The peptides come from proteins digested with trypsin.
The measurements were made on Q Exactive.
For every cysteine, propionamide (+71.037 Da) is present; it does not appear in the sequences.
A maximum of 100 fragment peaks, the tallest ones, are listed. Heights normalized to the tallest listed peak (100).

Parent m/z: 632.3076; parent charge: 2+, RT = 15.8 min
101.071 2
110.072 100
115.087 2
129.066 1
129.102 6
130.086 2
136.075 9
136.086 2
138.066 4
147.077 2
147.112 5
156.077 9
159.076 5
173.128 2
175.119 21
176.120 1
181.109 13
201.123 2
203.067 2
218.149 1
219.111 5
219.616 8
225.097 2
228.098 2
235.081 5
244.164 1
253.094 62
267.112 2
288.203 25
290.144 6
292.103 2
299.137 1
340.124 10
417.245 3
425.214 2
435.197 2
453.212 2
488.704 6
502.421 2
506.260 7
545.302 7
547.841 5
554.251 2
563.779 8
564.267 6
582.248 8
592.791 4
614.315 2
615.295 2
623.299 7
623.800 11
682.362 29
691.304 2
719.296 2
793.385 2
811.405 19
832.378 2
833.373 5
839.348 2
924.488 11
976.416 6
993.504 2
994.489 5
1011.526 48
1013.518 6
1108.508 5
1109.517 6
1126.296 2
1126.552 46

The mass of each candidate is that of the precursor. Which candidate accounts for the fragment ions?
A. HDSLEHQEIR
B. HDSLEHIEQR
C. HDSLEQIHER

Candidate A: HDSLEHQEIR. The matched b and y ions number 17 for A, 14 for B and 12 for C.

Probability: 99%
Assigned peaks: Imm-Q = 101.071, Imm-H = 110.072, int SL-28 = 173.128, y1 = 175.119, int SL = 201.123, int DS = 203.067, a2 = 225.097, b2-18 = 235.081, b2 = 253.094, y2 = 288.203, b3 = 340.124, y3 = 417.245, a4 = 425.214, b4-18 = 435.197, b4 = 453.212, b8^2 = 488.704, y8^2 = 506.260, y4 = 545.302, y9^2 = 563.779, b5 = 582.248, parent-18^2 = 623.299, parent-17^2 = 623.800, y5 = 682.362, y6-18 = 793.385, y6 = 811.405, y7 = 924.488, b8 = 976.416, y8-18 = 993.504, y8-17 = 994.489, y8 = 1011.526, y9-17 = 1109.517, y9 = 1126.552